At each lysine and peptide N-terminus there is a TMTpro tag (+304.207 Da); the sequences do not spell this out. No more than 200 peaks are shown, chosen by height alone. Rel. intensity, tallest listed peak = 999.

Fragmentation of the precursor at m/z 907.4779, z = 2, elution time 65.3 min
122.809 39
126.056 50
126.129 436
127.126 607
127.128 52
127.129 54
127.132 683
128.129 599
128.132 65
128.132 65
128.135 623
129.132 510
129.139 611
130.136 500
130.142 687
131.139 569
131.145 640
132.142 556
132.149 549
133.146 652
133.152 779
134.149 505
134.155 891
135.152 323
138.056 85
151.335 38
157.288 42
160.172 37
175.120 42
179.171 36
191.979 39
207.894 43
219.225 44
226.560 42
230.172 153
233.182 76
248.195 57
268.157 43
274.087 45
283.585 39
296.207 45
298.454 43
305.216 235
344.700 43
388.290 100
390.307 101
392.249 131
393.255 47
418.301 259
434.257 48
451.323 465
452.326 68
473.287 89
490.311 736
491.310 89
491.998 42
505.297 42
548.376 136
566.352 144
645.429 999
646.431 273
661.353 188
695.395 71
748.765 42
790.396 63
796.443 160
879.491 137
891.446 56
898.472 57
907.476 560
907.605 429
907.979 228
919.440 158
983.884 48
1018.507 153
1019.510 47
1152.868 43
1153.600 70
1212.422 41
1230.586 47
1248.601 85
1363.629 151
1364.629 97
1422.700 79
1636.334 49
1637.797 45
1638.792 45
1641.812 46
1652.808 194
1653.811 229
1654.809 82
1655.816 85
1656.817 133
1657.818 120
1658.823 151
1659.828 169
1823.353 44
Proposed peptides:
- SGPDEEVTEDK - 99%
Modified residues: only the fixed ones
Formula: C64[13C]14H126N14[15N]4O30
Monoisotopic mass: 1812.9238 Da
Mass error: +9.6 ppm
Intensity explained: 70%
Cleavages seen: 8 of 10
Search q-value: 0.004
From protein: Ankyrin-3 (Ank3, G5E8K5)
Protein positions: 1731-1741
Observed mass: 1812.941 Da
Order not shown by the fragments: G2-D4
Peak assignments:
reporter ion 134.155
reporter ion 133.152
reporter ion 130.142
reporter ion 127.132
reporter ion 133.146
reporter ion 131.145
reporter ion 128.135
reporter ion 129.139
reporter ion 127.126
reporter ion 128.129
reporter ion 131.139
precursor 2+ 907.476
reporter ion 132.142
reporter ion 132.149
reporter ion 129.132
reporter ion 134.149
reporter ion 130.136
y1 451.323
reporter ion 126.129
reporter ion 135.152
whole tag 305.216
precursor 2+ isotope 907.979
b4 661.353
y4 796.443
b6 919.440
b7 1018.507
b10 1363.629
y2 566.352
b1 392.249
b10 isotope 1364.629
b9 1248.601
y10 1422.700
y3 695.395
y7 1153.600
y1 isotope 452.326
reporter ion 128.132
reporter ion 128.132
b5 790.396
precursor-H2O 2+ 898.472
a6 891.446
reporter ion 127.129
reporter ion 127.128
b9-H2O 1230.586
b1 isotope 393.255
b7 isotope 1019.510

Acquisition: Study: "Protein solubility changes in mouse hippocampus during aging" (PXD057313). The specimen is from Mus musculus. Sample details: run type: fraction series; material: hippocampus; fraction: 13. Digestion of the proteins employed trypsin. Spectra were acquired by HCD fragmentation; the instrument was Orbitrap Exploris 480.